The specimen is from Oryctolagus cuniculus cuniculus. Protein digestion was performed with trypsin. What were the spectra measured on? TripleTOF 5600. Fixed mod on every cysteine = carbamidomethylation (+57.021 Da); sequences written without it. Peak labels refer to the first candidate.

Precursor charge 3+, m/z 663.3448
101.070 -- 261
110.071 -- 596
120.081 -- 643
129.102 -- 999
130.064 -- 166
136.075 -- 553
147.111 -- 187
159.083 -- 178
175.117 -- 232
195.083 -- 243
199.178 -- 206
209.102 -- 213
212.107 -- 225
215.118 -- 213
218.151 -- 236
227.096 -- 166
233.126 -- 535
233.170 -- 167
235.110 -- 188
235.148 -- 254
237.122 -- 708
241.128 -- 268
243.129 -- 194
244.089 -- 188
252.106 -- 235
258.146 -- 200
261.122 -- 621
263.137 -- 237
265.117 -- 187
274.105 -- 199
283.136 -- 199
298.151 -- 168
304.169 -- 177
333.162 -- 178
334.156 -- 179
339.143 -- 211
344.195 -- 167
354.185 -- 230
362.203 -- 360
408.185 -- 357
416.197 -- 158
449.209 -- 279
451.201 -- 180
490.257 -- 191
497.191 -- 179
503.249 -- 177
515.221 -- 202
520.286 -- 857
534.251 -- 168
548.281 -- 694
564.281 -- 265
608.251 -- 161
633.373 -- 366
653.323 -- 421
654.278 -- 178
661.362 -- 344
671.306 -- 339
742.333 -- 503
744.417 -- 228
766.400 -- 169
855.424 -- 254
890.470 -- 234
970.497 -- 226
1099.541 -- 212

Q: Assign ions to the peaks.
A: 129.102 is y1-H2O; 520.286 is a4; 237.122 is y5-NH3++; 548.281 is b4; 120.081 is imm(F); 136.075 is imm(Y); 653.323 is y6; 633.373 is a5; 362.203 is y4; 661.362 is b5; 449.209 is b3; 101.070 is imm(Q); 218.151 is y2; 890.470 is b7; 744.417 is b6-H2O; 970.497 is y9; 490.257 is y5; 147.111 is y1; 766.400 is y7; 344.195 is y4-H2O

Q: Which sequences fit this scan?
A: REYVLTQQGFIYQGSAK, probability 0.99

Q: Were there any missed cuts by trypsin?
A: 1 altogether: after R1.

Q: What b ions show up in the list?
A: b3, b4, b5 and b7.